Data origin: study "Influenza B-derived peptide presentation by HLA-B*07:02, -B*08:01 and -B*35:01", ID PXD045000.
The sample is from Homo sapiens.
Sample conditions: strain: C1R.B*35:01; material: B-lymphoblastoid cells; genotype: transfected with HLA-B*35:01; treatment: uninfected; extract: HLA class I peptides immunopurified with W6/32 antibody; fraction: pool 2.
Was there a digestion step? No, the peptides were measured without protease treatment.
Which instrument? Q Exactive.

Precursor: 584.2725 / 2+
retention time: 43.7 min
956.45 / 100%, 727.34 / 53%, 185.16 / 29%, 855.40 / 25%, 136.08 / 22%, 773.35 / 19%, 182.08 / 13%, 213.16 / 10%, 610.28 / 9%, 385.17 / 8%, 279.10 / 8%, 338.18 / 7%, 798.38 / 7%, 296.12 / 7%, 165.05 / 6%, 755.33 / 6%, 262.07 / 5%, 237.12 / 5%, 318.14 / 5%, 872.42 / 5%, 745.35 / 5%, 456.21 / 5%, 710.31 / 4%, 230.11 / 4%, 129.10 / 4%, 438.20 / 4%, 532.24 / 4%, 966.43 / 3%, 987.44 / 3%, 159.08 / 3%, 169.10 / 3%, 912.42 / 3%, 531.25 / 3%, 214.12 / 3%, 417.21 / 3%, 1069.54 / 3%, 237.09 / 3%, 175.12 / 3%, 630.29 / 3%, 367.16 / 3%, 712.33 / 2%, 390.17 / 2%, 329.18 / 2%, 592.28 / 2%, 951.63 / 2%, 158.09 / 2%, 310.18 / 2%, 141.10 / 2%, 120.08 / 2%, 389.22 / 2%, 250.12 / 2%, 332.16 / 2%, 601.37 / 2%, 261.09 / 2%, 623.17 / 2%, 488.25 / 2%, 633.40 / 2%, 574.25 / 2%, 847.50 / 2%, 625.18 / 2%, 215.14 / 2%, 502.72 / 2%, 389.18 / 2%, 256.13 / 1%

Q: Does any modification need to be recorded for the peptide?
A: No, none.

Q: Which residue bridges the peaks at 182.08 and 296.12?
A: A residue mass of 114.04, that of asparagine (N), matches the observed gap of 114.04.

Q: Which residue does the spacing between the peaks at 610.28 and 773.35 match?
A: The peaks are 163.07 apart, matching tyrosine (Y) with residue mass 163.06.

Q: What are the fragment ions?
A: y1 (182.08), y2 (296.12), y6 (712.33), b2 (169.10), b5 (456.21), b7 (610.28), b8 (773.35), b9 (872.42), y2-NH3 (279.10), b5-H2O (438.20), b7-H2O (592.28), b8-H2O (755.33), a2 (141.10), a8 (745.35), int PAS (256.13), int PGY (318.14), int PASE (385.17), int PGYV (417.21), int PGYVN (531.25), imm Y (136.08)

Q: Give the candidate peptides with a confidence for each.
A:
- APASEPGYVNY 99%

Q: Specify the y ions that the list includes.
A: y1, y2 and y6.